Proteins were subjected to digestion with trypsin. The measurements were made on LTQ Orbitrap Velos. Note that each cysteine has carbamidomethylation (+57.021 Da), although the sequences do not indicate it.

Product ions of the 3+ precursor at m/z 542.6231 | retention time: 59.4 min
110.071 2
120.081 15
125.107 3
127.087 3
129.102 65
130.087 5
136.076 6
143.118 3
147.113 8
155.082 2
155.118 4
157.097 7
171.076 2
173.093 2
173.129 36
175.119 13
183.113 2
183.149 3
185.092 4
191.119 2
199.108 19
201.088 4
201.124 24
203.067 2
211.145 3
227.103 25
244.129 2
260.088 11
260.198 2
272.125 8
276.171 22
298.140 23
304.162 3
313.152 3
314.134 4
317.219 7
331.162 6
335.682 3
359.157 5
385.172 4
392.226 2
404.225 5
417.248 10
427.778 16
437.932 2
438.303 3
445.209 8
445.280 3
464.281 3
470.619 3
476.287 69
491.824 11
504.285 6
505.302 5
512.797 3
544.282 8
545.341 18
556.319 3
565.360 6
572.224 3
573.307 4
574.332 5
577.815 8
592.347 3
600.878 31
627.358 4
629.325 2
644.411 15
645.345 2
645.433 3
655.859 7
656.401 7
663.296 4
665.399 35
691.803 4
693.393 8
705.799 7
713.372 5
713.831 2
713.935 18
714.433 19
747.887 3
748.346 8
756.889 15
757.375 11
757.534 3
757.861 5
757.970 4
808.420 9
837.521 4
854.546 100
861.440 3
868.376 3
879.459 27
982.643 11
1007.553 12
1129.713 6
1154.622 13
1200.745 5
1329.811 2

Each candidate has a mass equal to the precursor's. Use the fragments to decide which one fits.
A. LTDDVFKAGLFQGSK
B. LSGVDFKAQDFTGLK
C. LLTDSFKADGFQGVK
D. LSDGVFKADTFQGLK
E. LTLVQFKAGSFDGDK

(D)
Matched b and y ions by option: 3 for A, 12 for B, 2 for C, 16 for D and 2 for E.

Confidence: high, 99%
Peak assignments: 147.113 -> y1 | 260.198 -> y2 | 317.219 -> y3 | 445.280 -> y4 | 592.347 -> y5 | 693.393 -> y6 | 808.420 -> y7 | 879.459 -> y8 | 1007.553 -> y9 | 504.285 -> y9++ | 1154.622 -> y10 | 577.815 -> y10++ | 655.859 -> y12++ | 713.372 -> y13++ | 756.889 -> y14++ | 201.124 -> b2 | 129.102 -> y1-H2O | 130.087 -> y1-NH3 | 861.440 -> y8-H2O | 747.887 -> y14-H2O++ | 183.113 -> b2-H2O | 298.140 -> b3-H2O | 173.129 -> a2 | 260.088 -> internal SDG | 272.125 -> internal DGV | 359.157 -> internal SDGV | 120.081 -> immonium F
Further peaks fit a co-eluting peptide: ISPEAFKPLVKLER, charge 3, m/z 542.99; its peaks: 175.119 -> y1 | 304.162 -> y2 | 417.248 -> y3 | 545.341 -> y4 | 644.411 -> y5 | 854.546 -> y7 | 982.643 -> y8 | 1129.713 -> y9 | 1200.745 -> y10